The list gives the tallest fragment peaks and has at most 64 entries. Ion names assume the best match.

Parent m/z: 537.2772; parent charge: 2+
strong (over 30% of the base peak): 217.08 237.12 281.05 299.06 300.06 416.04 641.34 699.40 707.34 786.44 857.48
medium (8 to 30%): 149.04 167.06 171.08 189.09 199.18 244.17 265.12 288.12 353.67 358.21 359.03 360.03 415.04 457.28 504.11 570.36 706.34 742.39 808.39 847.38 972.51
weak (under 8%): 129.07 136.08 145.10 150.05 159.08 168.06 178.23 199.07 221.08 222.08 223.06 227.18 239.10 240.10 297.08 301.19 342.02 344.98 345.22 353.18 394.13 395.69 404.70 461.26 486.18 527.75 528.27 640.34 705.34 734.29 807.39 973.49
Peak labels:
- 244.17: y2 +PK
- 301.19: y3 +G
- 358.21: y4 +G
- 457.28: y5 +V
- 570.36: y6 +I
- 699.40: y7 +E
- 786.44: y8 +S
- 857.48: y9 +A
- 972.51: y10 +D
- 217.08: b2 +TD
- 288.12: b3 +A
- 199.07: b2-H2O
- 486.18: b5-H2O
- 189.09: a2
- 528.27: p-H2O 2+
Candidates:
* TDASEIVGGPK (high, 99%)
PTMs: none
Formula: C45H76N12O18
Calculated mass: 1072.5401 Da
Backbone bonds with an ion: 9 of 10
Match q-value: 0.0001
Organism: Trichoplusia ni
Neutral mass: 1072.540 Da

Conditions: Species in the dataset: Spodoptera frugiperda and Trichoplusia ni. Recorded for this sample: strain: High Five; material: cells; extract: tryptic peptides, high pH reversed-phase prefractionated; method: MaxQuant Andromeda peak list, HCD FTMS. Proteins were cut into peptides with trypsin. Fragments with a clear isotope pattern were recalculated as singly charged ions.